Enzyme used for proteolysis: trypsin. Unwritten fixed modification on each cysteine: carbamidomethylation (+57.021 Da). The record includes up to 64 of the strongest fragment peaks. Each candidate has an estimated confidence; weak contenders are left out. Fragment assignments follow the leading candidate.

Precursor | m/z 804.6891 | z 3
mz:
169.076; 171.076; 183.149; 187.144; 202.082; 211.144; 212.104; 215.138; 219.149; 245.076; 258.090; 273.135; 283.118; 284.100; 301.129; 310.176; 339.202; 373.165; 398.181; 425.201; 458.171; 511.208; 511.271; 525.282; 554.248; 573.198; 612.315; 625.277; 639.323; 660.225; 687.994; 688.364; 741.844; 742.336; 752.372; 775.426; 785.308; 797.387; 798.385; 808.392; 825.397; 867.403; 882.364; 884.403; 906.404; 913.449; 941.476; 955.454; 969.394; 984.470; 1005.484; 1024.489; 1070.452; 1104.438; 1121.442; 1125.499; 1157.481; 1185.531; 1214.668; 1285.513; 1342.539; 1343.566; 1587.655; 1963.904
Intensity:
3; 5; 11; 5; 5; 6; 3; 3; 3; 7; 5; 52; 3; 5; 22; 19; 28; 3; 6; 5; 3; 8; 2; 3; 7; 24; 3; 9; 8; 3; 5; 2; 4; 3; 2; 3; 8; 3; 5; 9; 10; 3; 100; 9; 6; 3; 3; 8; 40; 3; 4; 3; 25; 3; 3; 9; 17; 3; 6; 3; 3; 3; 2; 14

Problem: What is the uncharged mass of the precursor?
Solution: 2411.045 Da. Working: subtract the proton mass 1.00728 from the m/z, then multiply by 3.

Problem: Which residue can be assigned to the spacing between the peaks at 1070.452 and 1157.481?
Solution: The difference is 87.029, which corresponds to serine (S), residue mass 87.032.

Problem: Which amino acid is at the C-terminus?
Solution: K (lysine).

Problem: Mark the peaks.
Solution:
int PI-CO: 183.149
int SGG: 202.082
int PI: 211.144
int ED: 245.076
int PC: 258.090
a2: 273.135
b2-H2O: 283.118
b2-NH3: 284.100
b2: 301.129
y2: 310.176
int PIQ: 339.202
b3: 398.181
y3: 425.201
int PCAE: 458.171
b4: 511.271
int WPIQ: 525.282
y4: 554.248
int PCAED: 573.198
int PIQWS: 612.315
y5: 625.277
b5: 639.323
y6: 785.308
b6-NH3: 808.392
b6: 825.397
y7: 882.364
y8: 969.394
y9: 1070.452
y10: 1157.481
y12: 1285.513
y13: 1342.539
y16: 1587.655

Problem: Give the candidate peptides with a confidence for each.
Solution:
1. NWPIQWSASGGASTSPCAEDYK	very strong

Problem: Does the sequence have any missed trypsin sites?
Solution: No site was missed.